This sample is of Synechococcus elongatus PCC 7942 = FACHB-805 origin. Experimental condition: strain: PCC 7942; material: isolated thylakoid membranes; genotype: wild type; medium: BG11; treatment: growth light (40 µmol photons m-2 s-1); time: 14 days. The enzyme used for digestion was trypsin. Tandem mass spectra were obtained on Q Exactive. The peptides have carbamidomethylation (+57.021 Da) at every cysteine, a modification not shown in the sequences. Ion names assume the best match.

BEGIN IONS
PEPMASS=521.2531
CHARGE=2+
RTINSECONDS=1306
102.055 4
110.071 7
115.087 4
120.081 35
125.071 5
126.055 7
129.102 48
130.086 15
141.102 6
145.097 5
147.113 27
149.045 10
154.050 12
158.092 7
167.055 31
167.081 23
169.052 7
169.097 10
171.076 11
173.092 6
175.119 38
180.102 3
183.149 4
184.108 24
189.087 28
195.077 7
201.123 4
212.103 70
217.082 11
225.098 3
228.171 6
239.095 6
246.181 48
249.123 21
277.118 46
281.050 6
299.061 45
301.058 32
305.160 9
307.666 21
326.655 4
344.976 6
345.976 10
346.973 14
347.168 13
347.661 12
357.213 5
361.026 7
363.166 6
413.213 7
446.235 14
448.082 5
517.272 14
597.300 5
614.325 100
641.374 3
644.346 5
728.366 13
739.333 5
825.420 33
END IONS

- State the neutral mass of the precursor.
  The expression (m/z − 1.00728) × 2 evaluates to 1040.492 Da.

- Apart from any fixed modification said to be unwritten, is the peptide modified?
  No reportable modification.

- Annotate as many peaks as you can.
  175.119 (y1 +R), 347.168 (y3 +GD), 446.235 (y4 +V), 517.272 (y5 +A), 614.325 (y6 +P), 307.666 (y6++), 728.366 (y7 +N), 825.420 (y8 +P), 413.213 (y8++), 217.082 (b2 +SE), 158.092 (y1-NH3), 597.300 (y6-NH3), 189.087 (a2), 102.055 (imm. E)

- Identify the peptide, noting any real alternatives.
  1) SEPNPAVGDR - 99%